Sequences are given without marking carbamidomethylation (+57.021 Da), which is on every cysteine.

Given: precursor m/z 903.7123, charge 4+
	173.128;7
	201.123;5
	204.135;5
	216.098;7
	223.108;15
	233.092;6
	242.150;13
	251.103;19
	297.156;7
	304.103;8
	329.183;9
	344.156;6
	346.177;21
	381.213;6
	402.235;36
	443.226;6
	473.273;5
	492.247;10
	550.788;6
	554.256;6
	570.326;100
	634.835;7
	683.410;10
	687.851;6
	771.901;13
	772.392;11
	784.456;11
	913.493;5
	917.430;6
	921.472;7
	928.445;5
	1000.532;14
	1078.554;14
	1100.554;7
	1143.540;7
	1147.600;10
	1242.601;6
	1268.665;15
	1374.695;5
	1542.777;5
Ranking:
1) SYVHVENVSGAVSQLSLGEIPAPAQPFVSSEERK - 60%
Assignments: y9 1078.55, y12 +PAQ 1374.70, y12++ 687.85, y14 +PA 1542.78, y14++ 771.90, y17++ +GEI 921.47, b2 +SY 251.10, b8 928.45, b11 +SGA 1143.54, b12 +V 1242.60, b2-H2O 233.09, a2 223.11, int SGA 216.10, int PAQ 297.16, int SQL 329.18

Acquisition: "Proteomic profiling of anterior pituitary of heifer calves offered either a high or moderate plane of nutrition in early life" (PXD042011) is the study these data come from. The sample originates from Bos taurus. The sample: material: anterior pituitary; time: 21 weeks of age. Proteolytic enzyme: trypsin. Instrument used: Q Exactive HF. Fragmentation used: HCD.